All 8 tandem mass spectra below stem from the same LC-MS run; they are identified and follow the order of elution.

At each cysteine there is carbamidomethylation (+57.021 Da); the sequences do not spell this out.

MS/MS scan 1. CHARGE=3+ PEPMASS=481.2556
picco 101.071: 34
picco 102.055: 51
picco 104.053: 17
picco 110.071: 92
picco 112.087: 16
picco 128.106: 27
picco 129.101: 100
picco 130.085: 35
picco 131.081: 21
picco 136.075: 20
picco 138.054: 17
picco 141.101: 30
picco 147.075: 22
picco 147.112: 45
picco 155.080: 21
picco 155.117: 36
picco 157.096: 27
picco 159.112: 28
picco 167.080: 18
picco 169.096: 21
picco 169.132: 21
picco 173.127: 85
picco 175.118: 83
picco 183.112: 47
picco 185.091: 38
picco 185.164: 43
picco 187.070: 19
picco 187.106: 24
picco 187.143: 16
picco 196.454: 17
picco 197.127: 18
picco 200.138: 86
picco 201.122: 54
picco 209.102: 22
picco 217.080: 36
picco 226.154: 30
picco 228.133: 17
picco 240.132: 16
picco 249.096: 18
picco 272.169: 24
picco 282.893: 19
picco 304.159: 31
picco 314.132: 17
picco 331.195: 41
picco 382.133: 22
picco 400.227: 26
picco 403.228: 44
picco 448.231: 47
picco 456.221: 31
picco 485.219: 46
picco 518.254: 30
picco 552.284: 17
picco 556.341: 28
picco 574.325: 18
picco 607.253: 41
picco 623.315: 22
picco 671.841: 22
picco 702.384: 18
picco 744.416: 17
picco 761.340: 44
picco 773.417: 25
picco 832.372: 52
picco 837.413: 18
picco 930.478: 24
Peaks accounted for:
- y1-H2O, 129.101
- imm(E), 102.055
- y13+++, 448.231
- y1, 147.112
- y3, 331.195
- y1-NH3, 130.085
- y5, 556.341
- y3-H2O++, 157.096
- y9, 930.478
- y12++, 623.315
- y13++, 671.841
- a2, 169.132
- b2, 197.127
- y7, 744.416
First choice: VPSEVGESTPKPSK (confidence 90%)
Probable co-eluting peptide: NIDEHANEDVER [z=3] - y1 175.118, b2 228.133, y2 304.159, y3 403.228, y4 518.254, y6 761.340, y7 832.372

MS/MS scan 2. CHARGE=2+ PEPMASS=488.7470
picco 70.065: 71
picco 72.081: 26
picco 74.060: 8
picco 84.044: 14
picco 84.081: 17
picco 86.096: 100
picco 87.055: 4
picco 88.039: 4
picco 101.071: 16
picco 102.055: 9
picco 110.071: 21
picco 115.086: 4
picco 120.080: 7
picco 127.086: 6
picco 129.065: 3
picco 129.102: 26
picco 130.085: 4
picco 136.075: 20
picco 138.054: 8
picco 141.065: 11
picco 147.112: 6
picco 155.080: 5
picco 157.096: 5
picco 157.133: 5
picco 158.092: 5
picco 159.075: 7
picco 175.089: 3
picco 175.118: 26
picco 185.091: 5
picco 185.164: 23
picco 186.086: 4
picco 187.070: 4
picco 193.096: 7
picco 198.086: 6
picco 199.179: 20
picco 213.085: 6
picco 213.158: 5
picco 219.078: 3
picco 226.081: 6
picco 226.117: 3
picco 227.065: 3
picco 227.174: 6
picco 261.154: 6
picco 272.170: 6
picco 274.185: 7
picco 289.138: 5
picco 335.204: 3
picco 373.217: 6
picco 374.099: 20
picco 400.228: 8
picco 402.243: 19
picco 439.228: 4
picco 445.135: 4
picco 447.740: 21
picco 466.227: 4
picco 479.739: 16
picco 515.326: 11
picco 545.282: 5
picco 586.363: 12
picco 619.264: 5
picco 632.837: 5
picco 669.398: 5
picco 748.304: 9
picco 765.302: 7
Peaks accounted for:
- imm(L/I), 86.096
- y1, 175.118
- imm(V), 72.081
- b3-NH3, 374.099
- y3, 402.243
- a1, 101.071
- precursor-H2O++, 479.739
- imm(Q-NH3), 84.044
- y5, 586.363
- y4, 515.326
- y2, 274.185
- b2-H2O, 226.081
- y1-NH3, 158.092
- y6-CH4SO, 669.398
- imm(D), 88.039
- b4-NH3, 445.135
- b2-NH3, 227.065
First choice: QDM[Oxidation]ALQVR (confidence 99%)

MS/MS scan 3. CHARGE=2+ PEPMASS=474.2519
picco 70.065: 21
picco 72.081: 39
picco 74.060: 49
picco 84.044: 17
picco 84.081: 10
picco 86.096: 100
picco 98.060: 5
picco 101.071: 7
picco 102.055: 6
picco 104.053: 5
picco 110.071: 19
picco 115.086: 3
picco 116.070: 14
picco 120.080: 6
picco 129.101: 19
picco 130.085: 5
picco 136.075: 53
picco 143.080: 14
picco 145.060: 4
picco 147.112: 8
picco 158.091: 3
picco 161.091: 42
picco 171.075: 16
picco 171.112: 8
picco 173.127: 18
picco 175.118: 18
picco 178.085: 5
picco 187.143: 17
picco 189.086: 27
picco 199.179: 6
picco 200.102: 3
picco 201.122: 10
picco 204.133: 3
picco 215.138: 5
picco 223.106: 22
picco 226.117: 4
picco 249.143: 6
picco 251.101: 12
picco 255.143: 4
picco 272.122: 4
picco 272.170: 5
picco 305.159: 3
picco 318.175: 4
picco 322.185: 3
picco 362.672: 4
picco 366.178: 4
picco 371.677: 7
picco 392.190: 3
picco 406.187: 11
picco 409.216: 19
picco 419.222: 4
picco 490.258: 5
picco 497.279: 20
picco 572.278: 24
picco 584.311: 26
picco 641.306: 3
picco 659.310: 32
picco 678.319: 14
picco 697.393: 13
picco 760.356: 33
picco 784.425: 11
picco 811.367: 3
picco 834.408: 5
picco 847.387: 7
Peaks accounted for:
- imm(L/I), 86.096
- imm(T), 74.060
- imm(V), 72.081
- y8-NH3, 760.356
- y1-H2O, 129.101
- y7, 678.319
- imm(K-NH3), 84.081
- b2, 171.112
- y1, 147.112
- y9, 834.408
- y1-NH3, 130.085
- imm(M), 104.053
- y5, 490.258
- y4, 419.222
- y3, 318.175
- y2, 204.133
First choice: LGVGMATNGK (confidence 99%)
Probable co-eluting peptide: TSTSYSFR [z=2] - y1 175.118, b2 189.086, y2 322.185, y3 409.216, y4 572.278, y5 659.310, y7 847.387

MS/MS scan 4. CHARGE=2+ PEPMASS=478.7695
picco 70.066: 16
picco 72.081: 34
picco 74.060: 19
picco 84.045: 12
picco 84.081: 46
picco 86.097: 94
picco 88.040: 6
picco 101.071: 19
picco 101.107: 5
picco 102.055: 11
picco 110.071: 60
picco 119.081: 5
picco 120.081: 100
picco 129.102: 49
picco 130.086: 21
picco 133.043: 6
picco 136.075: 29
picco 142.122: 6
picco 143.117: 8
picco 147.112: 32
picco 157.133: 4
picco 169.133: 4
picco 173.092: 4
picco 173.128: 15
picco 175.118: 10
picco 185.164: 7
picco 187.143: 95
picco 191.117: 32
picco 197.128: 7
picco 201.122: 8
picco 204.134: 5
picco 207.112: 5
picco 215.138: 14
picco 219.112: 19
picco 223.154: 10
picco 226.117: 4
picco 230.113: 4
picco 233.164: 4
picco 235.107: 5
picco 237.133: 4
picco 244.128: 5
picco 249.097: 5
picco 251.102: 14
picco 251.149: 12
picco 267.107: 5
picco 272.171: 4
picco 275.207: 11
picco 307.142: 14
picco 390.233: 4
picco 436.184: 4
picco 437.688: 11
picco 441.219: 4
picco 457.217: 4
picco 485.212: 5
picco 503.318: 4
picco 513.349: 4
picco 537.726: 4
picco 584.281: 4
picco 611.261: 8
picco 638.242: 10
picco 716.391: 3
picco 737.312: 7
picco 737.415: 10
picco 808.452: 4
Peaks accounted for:
- imm(F), 120.081
- imm(L/I), 86.097
- imm(H), 110.071
- y1-H2O, 129.102
- imm(K-NH3), 84.081
- y1, 147.112
- y1-NH3, 130.086
- imm(Q), 101.071
- imm(Q-NH3), 84.045
- b2, 251.149
- a2, 223.154
- y2, 204.134
- imm(K), 101.107
First choice: HLINFQGK (confidence 85%)

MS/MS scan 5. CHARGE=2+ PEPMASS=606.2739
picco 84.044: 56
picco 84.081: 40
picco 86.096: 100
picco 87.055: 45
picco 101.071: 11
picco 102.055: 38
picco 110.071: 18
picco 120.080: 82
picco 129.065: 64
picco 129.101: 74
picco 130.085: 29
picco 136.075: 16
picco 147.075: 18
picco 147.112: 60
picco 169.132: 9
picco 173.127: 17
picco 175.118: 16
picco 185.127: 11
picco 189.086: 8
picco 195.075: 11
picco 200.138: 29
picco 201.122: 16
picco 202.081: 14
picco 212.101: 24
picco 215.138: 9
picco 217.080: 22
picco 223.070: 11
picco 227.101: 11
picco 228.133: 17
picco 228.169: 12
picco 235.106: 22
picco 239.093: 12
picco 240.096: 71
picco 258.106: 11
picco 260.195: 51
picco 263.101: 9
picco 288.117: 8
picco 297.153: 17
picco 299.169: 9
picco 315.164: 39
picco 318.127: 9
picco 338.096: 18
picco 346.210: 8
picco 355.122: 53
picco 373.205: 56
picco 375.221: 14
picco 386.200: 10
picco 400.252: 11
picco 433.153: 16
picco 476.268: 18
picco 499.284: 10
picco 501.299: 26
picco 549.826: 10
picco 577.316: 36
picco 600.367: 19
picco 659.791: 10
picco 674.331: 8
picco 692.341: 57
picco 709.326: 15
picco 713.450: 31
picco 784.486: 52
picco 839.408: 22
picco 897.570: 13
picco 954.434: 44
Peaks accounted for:
- imm(L/I), 86.096
- imm(F), 120.080
- y1-H2O, 129.101
- b2-H2O, 240.096
- y1, 147.112
- y6, 692.341
- imm(E-H2O), 84.044
- b3-H2O, 355.122
- y2, 260.195
- y8, 954.434
- imm(K-NH3), 84.081
- a1, 102.055
- y5, 577.316
- y1-NH3, 130.085
- int DT, 217.080
- int DF-CO, 235.106
- y7, 839.408
- y4, 476.268
- int DTTD, 433.153
- y3, 375.221
- b2, 258.106
- imm(Q), 101.071
- int DTT, 318.127
- int DF, 263.101
- int DT-CO, 189.086
- y6-H2O, 674.331
First choice: EQDFDTTDIK (confidence 99%)
Probable co-eluting peptide: LSNLALVKPEK [z=2] - b2 201.122, b3 315.164, y3 373.205, b5 499.284, y4 501.299, y5 600.367, y6 713.450, y7 784.486, y8 897.570

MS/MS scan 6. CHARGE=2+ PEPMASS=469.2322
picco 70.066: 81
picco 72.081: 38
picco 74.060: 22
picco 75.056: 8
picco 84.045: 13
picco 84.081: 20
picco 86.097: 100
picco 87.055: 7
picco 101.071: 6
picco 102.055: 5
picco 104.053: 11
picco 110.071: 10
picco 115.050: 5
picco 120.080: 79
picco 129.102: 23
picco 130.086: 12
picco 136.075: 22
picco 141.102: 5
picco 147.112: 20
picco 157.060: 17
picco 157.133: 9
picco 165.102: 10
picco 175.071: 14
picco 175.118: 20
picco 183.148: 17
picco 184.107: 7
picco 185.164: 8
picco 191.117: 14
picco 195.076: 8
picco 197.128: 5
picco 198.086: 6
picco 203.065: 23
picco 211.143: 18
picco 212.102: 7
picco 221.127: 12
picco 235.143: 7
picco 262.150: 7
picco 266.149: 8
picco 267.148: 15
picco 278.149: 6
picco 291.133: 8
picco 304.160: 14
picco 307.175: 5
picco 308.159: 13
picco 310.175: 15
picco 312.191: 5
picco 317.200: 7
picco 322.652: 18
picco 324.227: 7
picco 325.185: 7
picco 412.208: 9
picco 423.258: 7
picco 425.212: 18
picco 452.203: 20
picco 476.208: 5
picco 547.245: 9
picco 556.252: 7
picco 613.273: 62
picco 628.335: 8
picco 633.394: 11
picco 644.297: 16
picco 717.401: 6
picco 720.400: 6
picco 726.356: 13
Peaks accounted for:
- imm(L/I), 86.097
- imm(P), 70.066
- y5, 613.273
- imm(Y), 136.075
- y1, 175.118
- y3, 425.212
- y6, 726.356
- b3-NH3, 308.159
- imm(M), 104.053
- y7++, 412.208
- b2-NH3, 195.076
- b2, 212.102
- a2, 184.107
- a1, 87.055
- y4, 556.252
- y2, 262.150
- b3, 325.185
- b3-H2O, 307.175
First choice: NPLGMYSR (confidence 99%)

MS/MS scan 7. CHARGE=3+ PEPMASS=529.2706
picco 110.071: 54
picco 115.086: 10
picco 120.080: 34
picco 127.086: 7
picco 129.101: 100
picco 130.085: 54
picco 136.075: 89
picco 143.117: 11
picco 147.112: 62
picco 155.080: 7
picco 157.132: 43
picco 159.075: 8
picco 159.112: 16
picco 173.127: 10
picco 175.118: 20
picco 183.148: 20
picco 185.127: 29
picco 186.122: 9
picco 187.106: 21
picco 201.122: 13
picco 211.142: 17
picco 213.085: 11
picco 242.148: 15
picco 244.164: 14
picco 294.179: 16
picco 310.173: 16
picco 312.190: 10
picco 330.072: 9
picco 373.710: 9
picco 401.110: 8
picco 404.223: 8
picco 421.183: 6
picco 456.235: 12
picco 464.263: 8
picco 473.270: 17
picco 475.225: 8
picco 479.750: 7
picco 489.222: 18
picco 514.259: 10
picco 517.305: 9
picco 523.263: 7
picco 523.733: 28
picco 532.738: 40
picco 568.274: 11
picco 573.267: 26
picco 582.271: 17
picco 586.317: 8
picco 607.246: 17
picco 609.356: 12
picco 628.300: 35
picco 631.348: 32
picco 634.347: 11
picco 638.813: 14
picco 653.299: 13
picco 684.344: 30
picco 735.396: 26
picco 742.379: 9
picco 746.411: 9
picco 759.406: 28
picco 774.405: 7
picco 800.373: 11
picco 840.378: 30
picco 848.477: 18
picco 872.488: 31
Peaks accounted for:
- y1-H2O, 129.101
- imm(Y), 136.075
- y1, 147.112
- y1-NH3, 130.085
- imm(H), 110.071
- b9++, 532.738
- b5, 628.300
- b7, 840.378
- b9-H2O++, 523.733
- b10-H2O++, 573.267
- int SV, 187.106
- b8++, 489.222
- b10++, 582.271
- y2, 310.173
- int SV-CO, 159.112
- b11++, 638.813
- y5, 609.356
- int PD, 213.085
- b4, 514.259
- y6++, 373.710
- y6, 746.411
- precursor-H2O+++, 523.263
- y8++, 479.750
First choice: DRLENPDHSVLYK (confidence 99%)

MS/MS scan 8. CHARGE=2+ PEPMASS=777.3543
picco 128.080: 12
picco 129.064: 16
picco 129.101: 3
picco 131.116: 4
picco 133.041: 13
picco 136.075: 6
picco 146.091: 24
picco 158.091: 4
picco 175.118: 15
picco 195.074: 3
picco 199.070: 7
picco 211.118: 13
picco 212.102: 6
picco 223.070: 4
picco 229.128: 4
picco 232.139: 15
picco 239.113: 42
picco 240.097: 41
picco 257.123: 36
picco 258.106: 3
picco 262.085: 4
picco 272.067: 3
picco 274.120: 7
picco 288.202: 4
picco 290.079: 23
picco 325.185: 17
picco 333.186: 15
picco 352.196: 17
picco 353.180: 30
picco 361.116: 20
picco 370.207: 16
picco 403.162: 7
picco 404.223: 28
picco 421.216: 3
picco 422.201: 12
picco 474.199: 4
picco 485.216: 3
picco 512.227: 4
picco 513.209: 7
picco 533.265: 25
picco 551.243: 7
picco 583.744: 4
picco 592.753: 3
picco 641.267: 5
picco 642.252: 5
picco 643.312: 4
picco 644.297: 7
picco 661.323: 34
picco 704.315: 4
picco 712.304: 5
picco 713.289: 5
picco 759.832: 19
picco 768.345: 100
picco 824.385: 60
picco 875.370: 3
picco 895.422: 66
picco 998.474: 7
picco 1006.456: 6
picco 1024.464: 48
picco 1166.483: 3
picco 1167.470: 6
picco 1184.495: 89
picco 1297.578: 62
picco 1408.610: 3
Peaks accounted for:
- precursor-H2O++, 768.345
- y10, 1184.495
- y8, 895.422
- y11, 1297.578
- y7, 824.385
- y9, 1024.464
- b2-H2O, 239.113
- b2-NH3, 240.097
- b2, 257.123
- y6, 661.323
- b3-NH3, 353.180
- y4, 404.223
- y5, 533.265
- int CE, 290.079
- int CEA, 361.116
- b3-H2O, 352.196
- b3, 370.207
- y3, 333.186
- y1, 175.118
- y2, 232.139
- imm(C(cam)), 133.041
- int IC, 274.120
- int ICE, 403.162
- y6-NH3, 644.297
- b4-NH3, 513.209
- y9-H2O, 1006.456
- y10-NH3, 1167.470
- imm(Y), 136.075
- b6-NH3, 713.289
- b5-H2O, 641.267
- b5-NH3, 642.252
- b6-H2O, 712.304
- b4-H2O, 512.227
- int CE-CO, 262.085
- int ICEA, 474.199
- y1-NH3, 158.091
- y12-H2O++, 704.315
- a2, 229.128
- y10-H2O++, 583.744
- y6-H2O, 643.312
- y10++, 592.753
- y12-NH3, 1408.610
- y10-H2O, 1166.483
- b7-H2O, 875.370
- int CE-H2O, 272.067
- int QE, 258.106
First choice: QQICEAYQEATGR (confidence 99%)

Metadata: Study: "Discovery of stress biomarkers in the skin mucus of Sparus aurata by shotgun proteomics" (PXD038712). Sample origin: Sparus aurata. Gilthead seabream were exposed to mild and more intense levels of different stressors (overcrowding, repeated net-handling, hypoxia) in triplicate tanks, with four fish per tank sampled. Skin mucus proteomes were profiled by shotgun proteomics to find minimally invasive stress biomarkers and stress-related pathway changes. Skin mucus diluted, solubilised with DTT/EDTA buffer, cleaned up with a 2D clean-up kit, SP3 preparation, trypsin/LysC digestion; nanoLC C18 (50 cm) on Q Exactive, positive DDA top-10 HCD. Proteolysis: trypsin. Spectra were acquired on Q Exactive.